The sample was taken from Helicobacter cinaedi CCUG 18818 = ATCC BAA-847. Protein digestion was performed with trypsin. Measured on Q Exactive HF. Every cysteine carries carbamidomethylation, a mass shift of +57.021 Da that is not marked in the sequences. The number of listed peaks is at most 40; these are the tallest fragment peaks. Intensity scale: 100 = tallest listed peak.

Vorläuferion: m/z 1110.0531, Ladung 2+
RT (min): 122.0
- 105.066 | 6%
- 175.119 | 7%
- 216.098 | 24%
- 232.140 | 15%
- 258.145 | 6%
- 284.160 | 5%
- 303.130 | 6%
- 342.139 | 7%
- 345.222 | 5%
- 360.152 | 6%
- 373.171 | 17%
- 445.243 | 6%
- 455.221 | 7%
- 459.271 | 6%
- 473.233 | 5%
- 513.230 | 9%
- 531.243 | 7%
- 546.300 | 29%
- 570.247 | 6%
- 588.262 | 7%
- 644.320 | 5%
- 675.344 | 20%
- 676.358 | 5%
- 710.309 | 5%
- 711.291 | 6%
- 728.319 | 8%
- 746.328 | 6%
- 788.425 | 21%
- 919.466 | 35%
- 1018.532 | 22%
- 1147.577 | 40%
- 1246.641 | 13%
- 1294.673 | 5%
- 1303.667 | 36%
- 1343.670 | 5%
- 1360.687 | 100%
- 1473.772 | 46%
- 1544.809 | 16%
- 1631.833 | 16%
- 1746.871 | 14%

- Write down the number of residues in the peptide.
  Number of residues: 22.

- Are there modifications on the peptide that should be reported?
  None to report.

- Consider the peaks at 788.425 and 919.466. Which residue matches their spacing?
  The residue matching the gap of 131.041 is methionine (M), residue mass 131.040.

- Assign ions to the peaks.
  175.119 = y1 | 216.098 = b2 | 232.140 = y2 | 258.145 = int SGL | 303.130 = b3 | 342.139 = b4-18 | 345.222 = y3 | 360.152 = b4 | 373.171 = int SGLD | 445.243 = a5 | 455.221 = b5-18 | 459.271 = y4 | 473.233 = b5 | 546.300 = y5 | 570.247 = b6-18 | 588.262 = b6 | 675.344 = y6 | 728.319 = b8-18 | 746.328 = b8 | 788.425 = y7 | 919.466 = y8 | 1018.532 = y9 | 1147.577 = y10 | 1246.641 = y11 | 1303.667 = y12 | 1343.670 = y13-17 | 1360.687 = y13 | 1473.772 = y14 | 1544.809 = y15 | 1631.833 = y16 | 1746.871 = y17

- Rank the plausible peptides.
  SQSGLDSALGGVEVMLESNIGR, 99%

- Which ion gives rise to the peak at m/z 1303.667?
  What appears at m/z 1303.667 is y12, namely the last 12 residues (GVEVMLESNIGR), charge 1+.

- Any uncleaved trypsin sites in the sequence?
  The peptide contains none.